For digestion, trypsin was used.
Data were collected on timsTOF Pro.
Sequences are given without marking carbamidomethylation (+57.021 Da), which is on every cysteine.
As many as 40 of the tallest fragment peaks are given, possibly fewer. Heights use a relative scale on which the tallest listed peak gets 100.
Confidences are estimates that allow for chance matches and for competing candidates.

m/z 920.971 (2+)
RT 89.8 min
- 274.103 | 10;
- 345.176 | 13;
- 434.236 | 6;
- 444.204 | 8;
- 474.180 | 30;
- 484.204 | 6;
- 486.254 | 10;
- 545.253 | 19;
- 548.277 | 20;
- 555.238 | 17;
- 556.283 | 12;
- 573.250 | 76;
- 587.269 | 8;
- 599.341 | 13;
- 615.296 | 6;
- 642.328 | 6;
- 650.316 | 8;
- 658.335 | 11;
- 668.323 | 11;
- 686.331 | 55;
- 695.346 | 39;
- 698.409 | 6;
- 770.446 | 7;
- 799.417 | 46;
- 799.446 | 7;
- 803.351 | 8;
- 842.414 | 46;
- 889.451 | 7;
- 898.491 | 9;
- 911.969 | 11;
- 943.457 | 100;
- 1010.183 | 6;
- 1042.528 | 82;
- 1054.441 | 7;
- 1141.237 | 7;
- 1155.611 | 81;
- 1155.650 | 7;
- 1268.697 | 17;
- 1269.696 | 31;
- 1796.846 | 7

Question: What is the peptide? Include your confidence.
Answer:
  AETGDVIIVTFFNSATR, 0.99

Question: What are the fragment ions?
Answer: TGD internal = 274.103; y4 = 434.236; b5 = 474.180; a6 = 545.253; y5 = 548.277; b6-H2O = 555.238; b6 = 573.250; a7 = 658.335; b7-H2O = 668.323; b7 = 686.331; y6 = 695.346; b8 = 799.417; y7 = 842.414; b9 = 898.491; prec-H2O++ = 911.969; y8 = 943.457; y9 = 1042.528; y10 = 1155.611; y11 = 1268.697

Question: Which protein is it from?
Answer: ferroxidase (A0A8C2JBR7, Cyprinus carpio), residues 465 to 481; the same sequence is also encoded elsewhere (other genes: 7).

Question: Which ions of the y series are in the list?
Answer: y4, y5, y6, y7, y8, y9, y10 and y11.

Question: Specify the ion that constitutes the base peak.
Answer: m/z: 943.457 | Ion: y8 | Description: the last 8 residues (TFFNSATR), charge 1+